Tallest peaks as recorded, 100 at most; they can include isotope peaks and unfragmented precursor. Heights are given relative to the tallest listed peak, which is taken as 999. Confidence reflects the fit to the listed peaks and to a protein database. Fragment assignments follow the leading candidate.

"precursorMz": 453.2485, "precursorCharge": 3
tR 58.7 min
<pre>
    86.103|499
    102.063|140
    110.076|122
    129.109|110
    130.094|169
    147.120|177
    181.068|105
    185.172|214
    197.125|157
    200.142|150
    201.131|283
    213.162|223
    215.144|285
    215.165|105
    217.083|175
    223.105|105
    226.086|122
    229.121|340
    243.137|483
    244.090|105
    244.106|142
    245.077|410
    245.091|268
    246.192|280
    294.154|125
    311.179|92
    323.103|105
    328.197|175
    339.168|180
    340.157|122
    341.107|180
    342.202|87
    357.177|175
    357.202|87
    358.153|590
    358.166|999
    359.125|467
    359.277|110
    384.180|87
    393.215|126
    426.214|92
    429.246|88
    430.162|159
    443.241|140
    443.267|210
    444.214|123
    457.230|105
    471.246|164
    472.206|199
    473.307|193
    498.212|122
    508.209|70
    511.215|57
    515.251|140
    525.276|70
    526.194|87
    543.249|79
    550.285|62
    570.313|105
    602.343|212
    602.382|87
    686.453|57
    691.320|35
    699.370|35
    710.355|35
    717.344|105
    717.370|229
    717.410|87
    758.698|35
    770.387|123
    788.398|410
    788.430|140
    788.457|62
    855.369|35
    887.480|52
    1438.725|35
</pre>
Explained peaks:
359.277	y3 +LVK
473.307	y4 +N
602.343	y5 +E
717.370	y6 +D
788.430	y7 +A
887.480	y8 +V
243.137	b2 +LE
358.166	b3 +D
471.246	b4 +L
570.313	b5 +V
699.370	y6-H2O
770.387	y7-H2O
340.157	b3-H2O
215.144	a2
339.168	int. ENL-H2O
341.107	int. DEN-H2O
357.177	int. ENL
359.125	int. DEN
430.162	int. ADEN
457.230	int. EDLV
472.206	int. DENL
Ranked matches:
1) LEDLVADENLVK (99%)
Bond coverage: 8 of 11
Precursor neutral mass: 1356.724 Da
Residues the ladder does not order: L1-E2, L10-K12

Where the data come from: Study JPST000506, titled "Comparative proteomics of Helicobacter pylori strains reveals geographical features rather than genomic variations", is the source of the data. Sample details: organism: Helicobacter pylori. Digestion: trypsin.